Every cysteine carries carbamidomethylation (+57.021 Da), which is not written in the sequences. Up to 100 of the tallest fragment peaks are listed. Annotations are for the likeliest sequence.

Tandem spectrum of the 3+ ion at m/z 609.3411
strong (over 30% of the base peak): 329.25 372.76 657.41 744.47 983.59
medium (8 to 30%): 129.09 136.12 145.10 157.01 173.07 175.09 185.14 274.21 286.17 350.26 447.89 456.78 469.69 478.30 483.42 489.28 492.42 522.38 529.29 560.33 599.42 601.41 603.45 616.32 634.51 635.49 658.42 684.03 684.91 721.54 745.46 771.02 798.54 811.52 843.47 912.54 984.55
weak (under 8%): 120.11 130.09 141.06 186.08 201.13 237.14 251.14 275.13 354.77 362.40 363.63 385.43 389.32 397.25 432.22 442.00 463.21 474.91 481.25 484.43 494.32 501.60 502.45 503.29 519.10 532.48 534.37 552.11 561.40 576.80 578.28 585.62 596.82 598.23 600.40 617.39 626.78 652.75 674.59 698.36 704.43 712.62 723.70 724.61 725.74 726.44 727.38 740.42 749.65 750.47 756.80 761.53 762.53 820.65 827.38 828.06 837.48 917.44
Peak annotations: y1-H2O 129.09; Imm-Y 136.12; a2 145.10; b2 173.07; b3 286.17; y5²⁺ 329.25; y6²⁺ 372.76; b8-H2O²⁺ 447.89; b8²⁺ 456.78; b9-H2O²⁺ 483.42; y3 489.28; b9²⁺ 492.42; b5 522.38; y4 560.33; y4 13C 561.40; parent-H2O³⁺ 603.45; y5 657.41; y5 13C 658.42; y12²⁺ 721.54; y6-H2O 726.44; y6 744.47; y6 13C 745.46; y13²⁺ 771.02; b7 798.54; y7 843.47; b8 912.54; b9 983.59; b9 13C 984.55
Peptide matches:
1) TAIVHLYNAVSPAWRK (99%)
Calculated monoisotopic mass: 1824.9999 Da
Precursor error: +0.9 ppm
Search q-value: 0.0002
From protein: 2-isopropylmalate synthase (leuA, A0A7Y7QSU8)
Protein positions: 122-137
Observed mass: 1825.001 Da
Residues the ladder does not order: T1-A2, L6-Y7, W14-K16

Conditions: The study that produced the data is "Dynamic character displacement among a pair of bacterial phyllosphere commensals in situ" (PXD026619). The study covers Rhizobium sp. Leaf68 and Sphingomonas sp. Leaf257. The proteins underwent trypsin digestion. Mass spectrometer: Orbitrap Fusion. Fragmentation method: HCD. Fragment m/z values are accurate only to about 0.5.